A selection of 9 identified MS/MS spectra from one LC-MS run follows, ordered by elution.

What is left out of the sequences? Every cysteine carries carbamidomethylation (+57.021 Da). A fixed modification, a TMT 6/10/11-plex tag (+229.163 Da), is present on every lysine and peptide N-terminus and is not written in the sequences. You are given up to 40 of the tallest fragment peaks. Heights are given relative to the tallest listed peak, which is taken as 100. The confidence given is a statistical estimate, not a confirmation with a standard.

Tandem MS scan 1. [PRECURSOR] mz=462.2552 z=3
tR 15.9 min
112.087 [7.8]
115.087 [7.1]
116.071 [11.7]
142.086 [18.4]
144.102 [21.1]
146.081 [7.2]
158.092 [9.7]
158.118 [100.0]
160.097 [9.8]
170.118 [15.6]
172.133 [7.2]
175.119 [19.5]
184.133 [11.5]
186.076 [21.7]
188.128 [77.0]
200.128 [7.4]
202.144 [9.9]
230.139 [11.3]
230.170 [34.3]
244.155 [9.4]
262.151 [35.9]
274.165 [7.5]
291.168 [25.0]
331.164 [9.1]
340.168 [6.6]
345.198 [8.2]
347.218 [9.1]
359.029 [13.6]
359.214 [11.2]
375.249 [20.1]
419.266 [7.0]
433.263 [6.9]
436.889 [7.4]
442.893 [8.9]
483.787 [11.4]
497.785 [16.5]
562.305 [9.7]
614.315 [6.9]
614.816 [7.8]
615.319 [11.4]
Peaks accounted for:
175.119 y1 +R
262.151 y2 +S
345.198 b1 +D
433.263 b3 2+ +KY
497.785 b4 2+ +E
562.305 b5 2+ +E
158.092 y1-NH3
112.087 immonium R-NH3
230.170 whole tag
First choice: DKYEESR
Assignment confidence: 98%
Formula: C54[13C]8H99N13[15N]2O20; Monoisotopic mass: 1383.7400 Da; Source protein: Transforming acidic coiled-coil-containing protein 2 (Tacc2, Q9JJG0); Stretches of unproven order: K2-Y3

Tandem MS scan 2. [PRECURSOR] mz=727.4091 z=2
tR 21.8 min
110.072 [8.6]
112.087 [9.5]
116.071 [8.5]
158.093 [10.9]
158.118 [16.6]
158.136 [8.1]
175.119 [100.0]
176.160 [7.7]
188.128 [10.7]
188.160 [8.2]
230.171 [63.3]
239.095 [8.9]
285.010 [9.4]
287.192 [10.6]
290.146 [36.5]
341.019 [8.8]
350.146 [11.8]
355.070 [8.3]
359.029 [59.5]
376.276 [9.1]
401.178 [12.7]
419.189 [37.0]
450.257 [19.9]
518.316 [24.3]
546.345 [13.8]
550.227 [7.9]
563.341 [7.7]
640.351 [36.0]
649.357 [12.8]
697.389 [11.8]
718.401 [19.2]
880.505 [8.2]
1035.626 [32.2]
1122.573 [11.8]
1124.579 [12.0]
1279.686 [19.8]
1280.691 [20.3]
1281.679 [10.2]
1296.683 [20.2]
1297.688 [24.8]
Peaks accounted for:
175.119 y1 +R
290.146 y2 +D
419.189 y3 +E
287.192 b1 +G
450.257 b2 +Y
563.341 b3 +L
1035.626 b5 +KD
518.316 b5 2+
1279.686 b7 +ED
640.351 b7 2+
158.093 y1-NH3
401.178 y3-H2O
718.401 precursor-H2O 2+
112.087 immonium R-NH3
230.171 whole tag
1280.691 b7 iso1
First choice: GYLKDEDR
Assignment confidence: 99%
Formula: C58[13C]8H106N14[15N]2O20; Monoisotopic mass: 1452.7978 Da; Source protein: Long-chain-fatty-acid--CoA ligase 6 (Acsl6, Q91WC3); Stretches of unproven order: K4-D5

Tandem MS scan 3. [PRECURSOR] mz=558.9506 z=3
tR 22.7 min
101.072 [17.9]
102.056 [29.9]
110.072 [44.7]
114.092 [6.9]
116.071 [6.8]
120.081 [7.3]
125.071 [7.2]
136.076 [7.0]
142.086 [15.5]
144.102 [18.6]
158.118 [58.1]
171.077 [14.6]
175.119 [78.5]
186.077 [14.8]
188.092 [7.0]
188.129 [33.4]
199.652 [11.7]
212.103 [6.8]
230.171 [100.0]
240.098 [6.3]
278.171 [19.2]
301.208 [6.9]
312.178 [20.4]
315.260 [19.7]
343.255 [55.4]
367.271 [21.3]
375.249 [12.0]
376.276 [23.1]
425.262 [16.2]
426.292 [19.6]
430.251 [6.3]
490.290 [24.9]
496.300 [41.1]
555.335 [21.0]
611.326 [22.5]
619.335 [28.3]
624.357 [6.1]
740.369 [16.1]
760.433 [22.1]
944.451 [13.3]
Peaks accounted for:
175.119 y1 +R
312.178 y2 +H
425.262 y3 +L
496.300 y4 +A
611.326 y5 +D
740.369 y6 +E
343.255 b1 +I
490.290 b2 +M(+15.99)
619.335 b3 +E
426.292 b2-CH4SO
555.335 b3-CH4SO
315.260 a1
101.072 immonium Q
102.056 immonium E
110.072 immonium H
230.171 whole tag
First choice: IM(+15.99)ESTQEDALHR
Assignment confidence: 99%
Formula: C66[13C]4H116N19[15N]O25S; Monoisotopic mass: 1673.8246 Da; Source protein: Golgb1 protein (Golgb1, B2RWW2); Stretches of unproven order: S4-Q6

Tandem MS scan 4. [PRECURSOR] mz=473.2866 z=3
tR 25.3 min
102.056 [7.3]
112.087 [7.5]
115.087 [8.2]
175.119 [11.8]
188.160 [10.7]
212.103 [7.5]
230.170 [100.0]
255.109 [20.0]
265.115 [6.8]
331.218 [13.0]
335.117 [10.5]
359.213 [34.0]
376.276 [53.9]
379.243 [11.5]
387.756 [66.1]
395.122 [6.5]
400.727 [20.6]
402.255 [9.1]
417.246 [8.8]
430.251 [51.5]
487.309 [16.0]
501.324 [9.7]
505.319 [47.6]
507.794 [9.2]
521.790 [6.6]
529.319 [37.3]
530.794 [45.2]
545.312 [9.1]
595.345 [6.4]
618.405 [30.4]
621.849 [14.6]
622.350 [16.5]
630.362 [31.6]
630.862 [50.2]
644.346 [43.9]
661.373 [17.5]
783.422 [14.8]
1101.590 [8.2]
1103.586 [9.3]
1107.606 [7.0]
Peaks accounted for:
376.276 y1 +K
505.319 y2 +E
618.405 y3 +L
387.756 y4 2+ +R
359.213 b1 +E
430.251 b2 +A
529.319 b3 +V
644.346 b4 +D
400.727 b5 2+ +R
521.790 b7 2+ +LE
487.309 y2-H2O
379.243 y4-NH3 2+
783.422 b5-NH3
331.218 a1
402.255 a2
501.324 a3
102.056 immonium E
112.087 immonium R-NH3
230.170 whole tag
First choice: EAVDRLEK
Assignment confidence: 99%
Formula: C56[13C]8H110N14[15N]2O19; Monoisotopic mass: 1416.8342 Da; Source protein: Glutamyl-tRNA(Gln) amidotransferase subunit C, mitochondrial (Gatc, Q8CBY0); Stretches of unproven order: none

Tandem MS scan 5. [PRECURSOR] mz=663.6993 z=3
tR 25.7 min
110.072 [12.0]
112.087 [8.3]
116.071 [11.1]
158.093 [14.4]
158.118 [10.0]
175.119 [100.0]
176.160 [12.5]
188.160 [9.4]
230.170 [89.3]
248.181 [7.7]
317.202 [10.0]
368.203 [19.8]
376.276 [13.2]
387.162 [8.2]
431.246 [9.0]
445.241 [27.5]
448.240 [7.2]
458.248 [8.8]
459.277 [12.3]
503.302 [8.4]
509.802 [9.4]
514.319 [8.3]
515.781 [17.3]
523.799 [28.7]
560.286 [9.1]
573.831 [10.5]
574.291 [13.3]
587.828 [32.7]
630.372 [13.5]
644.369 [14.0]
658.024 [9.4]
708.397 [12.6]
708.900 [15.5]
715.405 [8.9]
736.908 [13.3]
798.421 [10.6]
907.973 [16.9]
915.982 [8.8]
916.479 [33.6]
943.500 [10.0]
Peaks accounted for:
175.119 y1 +R
574.291 y5
943.500 y8 +QLQ
715.405 y10 2+ +KE
317.202 b1 +S
431.246 b2 +N
560.286 b3 +E
459.277 b4 2+ +K
523.799 b5 2+ +E
587.828 b6 2+ +Q
644.369 b7 2+ +L
708.397 b8 2+ +Q
736.908 b9 2+ +G
158.093 y1-NH3
387.162 y3-NH3
798.421 y7-NH3
658.024 precursor-NH3 3+
112.087 immonium R-NH3
230.170 whole tag
708.900 b8 2+ iso1
First choice: SNEKEQLQGLNDR
Assignment confidence: 99%
Formula: C77[13C]8H143N23[15N]2O29; Monoisotopic mass: 1988.0693 Da; Source protein: Neurofilament medium polypeptide (Nefm, P08553); Stretches of unproven order: L10-D12

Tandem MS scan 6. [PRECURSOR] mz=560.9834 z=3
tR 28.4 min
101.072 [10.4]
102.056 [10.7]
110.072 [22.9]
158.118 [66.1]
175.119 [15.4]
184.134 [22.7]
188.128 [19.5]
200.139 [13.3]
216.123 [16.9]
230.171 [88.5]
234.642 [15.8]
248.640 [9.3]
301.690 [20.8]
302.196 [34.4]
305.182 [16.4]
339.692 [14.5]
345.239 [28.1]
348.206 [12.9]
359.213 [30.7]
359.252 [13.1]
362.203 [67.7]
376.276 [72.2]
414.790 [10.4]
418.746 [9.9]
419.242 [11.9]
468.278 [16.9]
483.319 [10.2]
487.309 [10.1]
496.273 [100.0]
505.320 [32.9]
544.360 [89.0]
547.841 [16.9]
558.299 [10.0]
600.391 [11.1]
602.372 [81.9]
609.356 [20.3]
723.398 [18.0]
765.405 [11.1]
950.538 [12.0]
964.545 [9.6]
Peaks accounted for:
376.276 y1 +K
505.320 y2 +E
602.372 y3 +P
301.690 y3 2+
359.213 b1 +E
496.273 b2 +H
248.640 b2 2+
609.356 b3 +L
305.182 b3 2+
723.398 b4 +N
362.203 b4 2+
418.746 b5 2+ +I
964.545 b6 +Q
359.252 y1-NH3
487.309 y2-H2O
468.278 a2
101.072 immonium Q
102.056 immonium E
110.072 immonium H
230.171 whole tag
First choice: EHLNIQDPEK
Assignment confidence: 99%
Formula: C68[13C]8H123N17[15N]2O23; Monoisotopic mass: 1679.9248 Da; Source protein: Spermatogenesis-defective protein 39 homolog (Vipas39, Q8BGQ1); Stretches of unproven order: none

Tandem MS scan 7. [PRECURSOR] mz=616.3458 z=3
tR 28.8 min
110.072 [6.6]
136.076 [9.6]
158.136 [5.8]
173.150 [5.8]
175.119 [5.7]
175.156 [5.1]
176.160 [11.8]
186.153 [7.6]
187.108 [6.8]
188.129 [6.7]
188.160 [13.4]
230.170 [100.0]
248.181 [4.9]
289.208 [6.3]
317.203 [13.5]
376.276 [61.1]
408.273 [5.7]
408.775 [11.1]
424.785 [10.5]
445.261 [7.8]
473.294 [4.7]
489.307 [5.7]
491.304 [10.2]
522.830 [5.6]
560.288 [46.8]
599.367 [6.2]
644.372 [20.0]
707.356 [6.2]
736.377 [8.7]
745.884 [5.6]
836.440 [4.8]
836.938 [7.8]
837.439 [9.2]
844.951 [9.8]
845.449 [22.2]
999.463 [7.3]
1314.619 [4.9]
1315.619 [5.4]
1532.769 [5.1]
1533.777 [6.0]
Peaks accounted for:
376.276 y1 +K
491.304 y2 +D
424.785 y3 2+ +K
489.307 y4 2+ +E
644.372 y6 2+ +FY
317.203 b1 +S
445.261 b2 +Q
560.288 b3 +D
707.356 b4 +F
999.463 b6 +YE
736.377 b8 2+ +KD
473.294 y2-H2O
289.208 a1
136.076 immonium Y
230.170 whole tag
First choice: SQDFYEKDK
Assignment confidence: 99%
Formula: C75[13C]12H134N15[15N]3O25; Monoisotopic mass: 1846.0081 Da; Source protein: NADH dehydrogenase [ubiquinone] 1 alpha subcomplex assembly factor 2 (Ndufaf2, Q59J78); Stretches of unproven order: none

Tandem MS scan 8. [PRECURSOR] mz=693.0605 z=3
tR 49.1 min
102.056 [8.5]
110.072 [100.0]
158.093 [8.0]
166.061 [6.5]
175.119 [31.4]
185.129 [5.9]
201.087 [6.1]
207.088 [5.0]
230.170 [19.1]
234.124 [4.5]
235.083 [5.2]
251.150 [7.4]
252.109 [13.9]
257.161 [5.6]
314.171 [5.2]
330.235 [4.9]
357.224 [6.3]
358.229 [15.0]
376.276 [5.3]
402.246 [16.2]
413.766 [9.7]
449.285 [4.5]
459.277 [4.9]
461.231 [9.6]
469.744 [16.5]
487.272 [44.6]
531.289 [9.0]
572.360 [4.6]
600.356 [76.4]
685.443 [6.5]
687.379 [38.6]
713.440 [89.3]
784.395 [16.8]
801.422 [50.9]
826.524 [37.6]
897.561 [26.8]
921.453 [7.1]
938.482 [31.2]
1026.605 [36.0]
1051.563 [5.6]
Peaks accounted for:
175.119 y1 +R
402.246 y3 +QV
531.289 y4 +E
687.379 y6 +GV
801.422 y7 +N
938.482 y8 +H
469.744 y8 2+
1051.563 y9 +I
358.229 b1 +Q
487.272 b2 +E
600.356 b3 +L
713.440 b4 +I
826.524 b5 +L
897.561 b6 +A
1026.605 b7 +E
158.093 y1-NH3
257.161 y2-NH3
784.395 y7-NH3
921.453 y8-NH3
461.231 y8-NH3 2+
330.235 a1
459.277 a2
572.360 a3
685.443 a4
185.129 int. LA
201.087 int. AE
251.150 int. IH
252.109 int. HN
314.171 int. LAE
102.056 immonium E
110.072 immonium H
230.170 whole tag
First choice: QELILAEIHNGVEQVR
Assignment confidence: 99%
Formula: C88[13C]4H154N25[15N]O28; Monoisotopic mass: 2076.1530 Da; Source protein: Aminoacyl tRNA synthase complex-interacting multifunctional protein 1 (Aimp1, P31230); Stretches of unproven order: G11-V12, Q14-V15

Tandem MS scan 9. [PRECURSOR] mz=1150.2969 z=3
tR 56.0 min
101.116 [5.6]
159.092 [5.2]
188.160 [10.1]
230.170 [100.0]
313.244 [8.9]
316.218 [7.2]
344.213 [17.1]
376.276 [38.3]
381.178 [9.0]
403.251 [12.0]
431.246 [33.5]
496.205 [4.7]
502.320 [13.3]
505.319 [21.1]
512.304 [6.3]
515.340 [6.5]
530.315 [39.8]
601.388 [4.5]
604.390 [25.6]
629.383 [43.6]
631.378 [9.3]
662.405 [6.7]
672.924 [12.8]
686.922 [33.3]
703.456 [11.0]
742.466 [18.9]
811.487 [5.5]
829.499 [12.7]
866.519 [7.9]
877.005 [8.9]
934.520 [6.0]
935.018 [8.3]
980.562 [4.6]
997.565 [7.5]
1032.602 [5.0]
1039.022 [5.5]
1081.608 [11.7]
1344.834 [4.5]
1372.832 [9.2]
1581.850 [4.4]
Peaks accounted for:
376.276 y1 +K
505.319 y2 +E
604.390 y3 +V
703.456 y4 +V
866.519 y5 +Y
980.562 y6 +N
1081.608 y7 +T
1581.850 y12
1039.022 y17 2+
344.213 b1 +N
431.246 b2 +S
530.315 b3 +V
629.383 b4 +V
742.466 b5 +I
829.499 b6 +S
1372.832 b8 +WK
686.922 b8 2+
877.005 b12 2+
934.520 b13 2+ +D
512.304 b3-H2O
811.487 b6-H2O
997.565 b7-H2O
316.218 a1
403.251 a2
502.320 a3
601.388 a4
1344.834 a8
381.178 int. PPAD
496.205 int. PPADD
631.378 int. SWK
159.092 immonium W
230.170 whole tag
935.018 b13 2+ iso1
First choice: NSVVISWKPPADDGGSWITNYVVEK
Assignment confidence: 99%
Formula: C150[13C]12H249N34[15N]3O45; Monoisotopic mass: 3447.8647 Da; Source protein: Titin (Ttn, A2ASS6); Stretches of unproven order: W7-K8, P9-D12, G14-I18

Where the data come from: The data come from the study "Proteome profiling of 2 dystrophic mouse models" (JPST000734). The sample derives from Mus musculus. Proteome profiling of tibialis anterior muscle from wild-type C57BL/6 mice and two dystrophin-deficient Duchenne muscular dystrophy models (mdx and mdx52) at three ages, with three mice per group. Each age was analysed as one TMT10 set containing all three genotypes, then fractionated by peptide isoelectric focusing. Sample details: strain: C57BL/6 background; material: tibialis anterior muscle; health: mixed: healthy and Duchenne muscular dystrophy models; time: 80 weeks of age; multiplexed genotypes: wild type, mdx, mdx52 (3 mice each); fraction: IEF fraction 58. The digest was prepared with trypsin. Data were collected with HCD fragmentation on Q Exactive.